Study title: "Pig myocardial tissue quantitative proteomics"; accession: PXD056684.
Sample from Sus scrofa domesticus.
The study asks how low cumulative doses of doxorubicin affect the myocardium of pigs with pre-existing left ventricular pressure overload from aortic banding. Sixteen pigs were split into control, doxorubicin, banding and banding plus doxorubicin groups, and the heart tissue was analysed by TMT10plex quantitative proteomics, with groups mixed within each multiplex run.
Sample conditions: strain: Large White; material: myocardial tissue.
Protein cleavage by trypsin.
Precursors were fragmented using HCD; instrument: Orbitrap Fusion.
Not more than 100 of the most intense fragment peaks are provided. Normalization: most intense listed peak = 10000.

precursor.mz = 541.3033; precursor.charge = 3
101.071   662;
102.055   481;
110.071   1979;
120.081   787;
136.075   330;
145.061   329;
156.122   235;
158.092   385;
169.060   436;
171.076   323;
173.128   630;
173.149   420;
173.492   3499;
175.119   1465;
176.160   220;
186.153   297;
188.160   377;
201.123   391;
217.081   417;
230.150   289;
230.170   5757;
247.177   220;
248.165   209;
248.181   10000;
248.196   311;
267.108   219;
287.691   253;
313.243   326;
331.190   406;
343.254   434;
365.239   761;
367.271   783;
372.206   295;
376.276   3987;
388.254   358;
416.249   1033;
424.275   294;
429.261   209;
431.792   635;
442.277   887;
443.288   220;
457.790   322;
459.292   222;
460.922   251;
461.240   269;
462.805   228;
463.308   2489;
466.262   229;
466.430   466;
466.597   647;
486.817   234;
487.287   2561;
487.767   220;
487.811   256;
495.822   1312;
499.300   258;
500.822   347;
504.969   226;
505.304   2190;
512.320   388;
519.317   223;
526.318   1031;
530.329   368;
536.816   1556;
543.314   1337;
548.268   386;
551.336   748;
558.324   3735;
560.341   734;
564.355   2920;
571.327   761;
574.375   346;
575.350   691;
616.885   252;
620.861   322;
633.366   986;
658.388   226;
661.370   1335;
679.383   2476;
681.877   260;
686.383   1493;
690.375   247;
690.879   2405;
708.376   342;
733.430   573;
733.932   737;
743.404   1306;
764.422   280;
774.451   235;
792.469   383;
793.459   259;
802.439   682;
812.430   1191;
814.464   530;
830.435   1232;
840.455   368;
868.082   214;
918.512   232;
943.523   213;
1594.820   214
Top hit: [TMT6plex]-WAAQGSLDTSK[TMT6plex]
ID confidence: 0.99
Modified residues: a TMT 6/10/11-plex tag on the N-terminus and a TMT 6/10/11-plex tag on K11 | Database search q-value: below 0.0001 | Neutral mass: 1620.888 Da | Order not fixed by the main ion series: none
Peaks accounted for: 101.07 immonium Q | 230.17 whole tag | 331.19 y4-H2O++ | 376.28 y1 | 388.25 a1 | 416.25 b1 | 459.29 a2 | 463.31 y2 | 487.29 b2 | 530.33 a3 | 558.32 b3 | 564.36 y3 | 658.39 a4 | 661.37 y4-H2O | 679.38 y4 | 686.38 b4 | 743.40 b5 | 774.45 y5-H2O | 792.47 y5 | 802.44 a6 | 812.43 b6-H2O | 830.44 b6 | 918.51 y7-H2O | 943.52 b7